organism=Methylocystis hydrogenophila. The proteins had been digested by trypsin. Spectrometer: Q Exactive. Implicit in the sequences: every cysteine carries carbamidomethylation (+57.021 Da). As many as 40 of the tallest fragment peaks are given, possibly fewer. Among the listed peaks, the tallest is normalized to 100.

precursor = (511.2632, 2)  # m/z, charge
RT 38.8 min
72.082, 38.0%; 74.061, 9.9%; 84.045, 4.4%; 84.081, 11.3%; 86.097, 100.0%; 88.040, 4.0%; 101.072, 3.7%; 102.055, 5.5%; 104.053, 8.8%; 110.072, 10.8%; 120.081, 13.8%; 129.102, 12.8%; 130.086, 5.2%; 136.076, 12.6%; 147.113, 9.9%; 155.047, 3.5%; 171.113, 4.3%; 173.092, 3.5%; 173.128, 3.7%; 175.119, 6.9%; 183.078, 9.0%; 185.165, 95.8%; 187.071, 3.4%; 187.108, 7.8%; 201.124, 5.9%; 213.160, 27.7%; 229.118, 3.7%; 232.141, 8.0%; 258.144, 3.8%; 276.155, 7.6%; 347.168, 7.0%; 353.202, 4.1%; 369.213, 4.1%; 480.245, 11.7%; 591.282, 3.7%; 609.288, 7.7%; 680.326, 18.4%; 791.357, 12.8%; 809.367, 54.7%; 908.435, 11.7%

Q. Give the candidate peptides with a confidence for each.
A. LVEAEGFEK
ID confidence: 0.99

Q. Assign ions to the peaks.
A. y1 = 147.113, y2 = 276.155, y4 = 480.245, y5 = 609.288, y6 = 680.326, y7 = 809.367, y8 = 908.435, b2 = 213.160, y1-H2O = 129.102, y1-NH3 = 130.086, y2-H2O = 258.144, y5-H2O = 591.282, y7-H2O = 791.357, a2 = 185.165, int(EG) = 187.071, int(VE-CO) = 201.124, int(VE) = 229.118, imm(V) = 72.082, imm(E-H2O) = 84.045, imm(K-NH3) = 84.081, imm(L/I) = 86.097, imm(E) = 102.055, imm(F) = 120.081

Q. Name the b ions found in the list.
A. b2.